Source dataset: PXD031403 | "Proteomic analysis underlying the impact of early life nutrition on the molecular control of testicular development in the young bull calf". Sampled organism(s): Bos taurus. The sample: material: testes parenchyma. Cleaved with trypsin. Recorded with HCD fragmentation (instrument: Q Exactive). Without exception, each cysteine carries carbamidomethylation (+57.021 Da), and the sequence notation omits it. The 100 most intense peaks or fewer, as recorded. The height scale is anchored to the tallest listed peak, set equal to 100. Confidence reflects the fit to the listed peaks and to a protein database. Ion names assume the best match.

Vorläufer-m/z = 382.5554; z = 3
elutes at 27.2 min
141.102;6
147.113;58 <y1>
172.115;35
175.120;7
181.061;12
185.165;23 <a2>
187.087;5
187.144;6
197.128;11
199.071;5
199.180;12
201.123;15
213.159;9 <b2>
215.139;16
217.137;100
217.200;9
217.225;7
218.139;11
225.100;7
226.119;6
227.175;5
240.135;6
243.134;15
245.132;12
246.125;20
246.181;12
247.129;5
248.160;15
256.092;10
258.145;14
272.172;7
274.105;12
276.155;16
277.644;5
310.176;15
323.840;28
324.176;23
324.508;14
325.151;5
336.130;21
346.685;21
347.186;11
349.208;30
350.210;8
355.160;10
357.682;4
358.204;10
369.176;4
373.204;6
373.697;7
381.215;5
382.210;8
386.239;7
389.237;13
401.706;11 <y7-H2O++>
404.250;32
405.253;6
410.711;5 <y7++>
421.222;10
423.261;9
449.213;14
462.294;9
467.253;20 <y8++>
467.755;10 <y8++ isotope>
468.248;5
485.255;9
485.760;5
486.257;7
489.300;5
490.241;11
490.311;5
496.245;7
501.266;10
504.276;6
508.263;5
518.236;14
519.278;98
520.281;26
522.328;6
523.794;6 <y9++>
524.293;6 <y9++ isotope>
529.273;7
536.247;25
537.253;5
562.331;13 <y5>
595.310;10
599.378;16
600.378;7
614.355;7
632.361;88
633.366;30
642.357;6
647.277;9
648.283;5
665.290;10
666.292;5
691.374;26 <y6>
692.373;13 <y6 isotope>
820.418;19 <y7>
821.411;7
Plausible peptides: {"VLLEESTARK": 0.90}
Molecular formula: C49H88N14O17
Calculated mass: 1144.6452 Da
Mass error: -0.7 ppm
Bonds covered: 6 of 9
Source protein: Ubiquitin-like protein 4A (UBL4A, Q3SZ34)
Organism: Bos taurus
Precursor neutral mass: 1144.644 Da
Order taken from the database: S6-R9